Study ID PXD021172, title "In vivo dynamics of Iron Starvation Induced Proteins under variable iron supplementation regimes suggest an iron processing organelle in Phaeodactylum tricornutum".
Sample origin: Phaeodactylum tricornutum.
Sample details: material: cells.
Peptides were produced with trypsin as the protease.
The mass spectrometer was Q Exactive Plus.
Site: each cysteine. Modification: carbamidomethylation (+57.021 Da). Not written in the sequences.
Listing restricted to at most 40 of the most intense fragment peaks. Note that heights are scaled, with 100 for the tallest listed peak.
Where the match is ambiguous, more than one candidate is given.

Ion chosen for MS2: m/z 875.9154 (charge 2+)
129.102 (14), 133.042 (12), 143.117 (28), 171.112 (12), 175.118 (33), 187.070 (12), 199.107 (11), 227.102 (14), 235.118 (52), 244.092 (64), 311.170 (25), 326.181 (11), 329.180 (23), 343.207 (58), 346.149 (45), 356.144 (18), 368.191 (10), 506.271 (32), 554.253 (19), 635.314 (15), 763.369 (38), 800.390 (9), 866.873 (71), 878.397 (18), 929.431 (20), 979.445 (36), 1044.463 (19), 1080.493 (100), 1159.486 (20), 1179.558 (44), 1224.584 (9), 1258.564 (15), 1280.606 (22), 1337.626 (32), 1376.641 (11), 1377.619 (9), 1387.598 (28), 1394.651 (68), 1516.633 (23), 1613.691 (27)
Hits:
1. ADGLGGTVTTDQEYPAR | confident
Modified residues: none | Precursor error: -0.4 ppm | Intensity explained: 61% | Cleavages seen: 14 of 16 | Protein match: Uncharacterized protein (PTTT1_LOCUS18811, A0A8J9X390) | Precursor neutral mass: 1749.816 Da
Fragment matches: 143.117 -> int GL-CO; 171.112 -> int GL; 175.118 -> y(1); 187.070 -> b(2); 244.092 -> b(3); 326.181 -> y(3)-NH3; 329.180 -> int LGGT; 343.207 -> y(3); 506.271 -> y(4); 554.253 -> b(7)-H2O; 635.314 -> y(5); 763.369 -> y(6); 878.397 -> y(7); 979.445 -> y(8); 1080.493 -> y(9); 1179.558 -> y(10); 1280.606 -> y(11); 1337.626 -> y(12); 1376.641 -> y(13)-H2O; 1377.619 -> y(13)-NH3; 1394.651 -> y(13)